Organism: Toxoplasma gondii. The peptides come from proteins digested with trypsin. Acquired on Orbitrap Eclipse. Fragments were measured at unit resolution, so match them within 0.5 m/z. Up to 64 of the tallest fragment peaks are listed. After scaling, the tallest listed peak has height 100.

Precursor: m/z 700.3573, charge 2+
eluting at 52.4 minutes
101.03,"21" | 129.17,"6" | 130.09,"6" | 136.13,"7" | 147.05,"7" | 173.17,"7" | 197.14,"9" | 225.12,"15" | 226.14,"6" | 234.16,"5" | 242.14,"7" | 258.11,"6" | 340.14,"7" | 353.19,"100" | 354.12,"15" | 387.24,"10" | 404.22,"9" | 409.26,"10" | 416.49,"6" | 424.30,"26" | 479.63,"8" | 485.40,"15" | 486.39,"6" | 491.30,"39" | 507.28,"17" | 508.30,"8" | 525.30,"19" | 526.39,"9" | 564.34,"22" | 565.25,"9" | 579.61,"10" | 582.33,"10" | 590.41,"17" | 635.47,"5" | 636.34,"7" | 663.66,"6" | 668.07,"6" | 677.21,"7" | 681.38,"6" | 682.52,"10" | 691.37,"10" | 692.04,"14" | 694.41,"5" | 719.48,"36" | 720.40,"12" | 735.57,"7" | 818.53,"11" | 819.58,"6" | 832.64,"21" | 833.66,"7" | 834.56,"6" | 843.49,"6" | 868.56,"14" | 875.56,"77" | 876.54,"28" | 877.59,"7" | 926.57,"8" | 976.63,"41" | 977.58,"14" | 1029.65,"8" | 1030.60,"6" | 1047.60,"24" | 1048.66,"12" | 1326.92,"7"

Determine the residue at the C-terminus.
Lysine, i.e. K.

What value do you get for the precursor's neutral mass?
Using (m/z − 1.00728) × 2, the mass is 1398.700 Da.

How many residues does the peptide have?
It has 13 residues.

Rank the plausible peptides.
[-17.0265]-QLQATGVEVSQEK
Est. probability: 0.99

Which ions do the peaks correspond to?
- 147.05: y(1)
- 404.22: y(3)
- 491.30: y(4)
- 590.41: y(5)
- 719.48: y(6)
- 818.53: y(7)
- 875.56: y(8)
- 976.63: y(9)
- 1047.60: y(10)
- 225.12: b(2)
- 353.19: b(3)
- 424.30: b(4)
- 525.30: b(5)
- 582.33: b(6)
- 681.38: b(7)
- 129.17: y(1)-H2O
- 387.24: y(3)-NH3
- 1029.65: y(10)-H2O
- 579.61: y(11)-H2O^2
- 507.28: b(5)-H2O
- 564.34: b(6)-H2O
- 197.14: a(2)
- 691.37: p-H2O^2
- 354.12: b(3) iso1
- 526.39: b(5) iso1
- 565.25: b(6)-H2O iso1
- 720.40: y(6) iso1
- 819.58: y(7) iso1
- 876.54: y(8) iso1
- 977.58: y(9) iso1
- 1048.66: y(10) iso1

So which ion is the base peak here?
m/z 353.19 is assigned as b(3), that is, the first 3 residues (QLQ), charge 1+.

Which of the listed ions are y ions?
y1, y3, y4, y5, y6, y7, y8, y9 and y10.

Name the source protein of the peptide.
Uncharacterized protein (TGME49_225020, S8G5Q1), residues 638 to 650.

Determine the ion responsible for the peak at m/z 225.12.
Peak m/z 225.12 -> b(2): the first 2 residues (QL), charge 1+.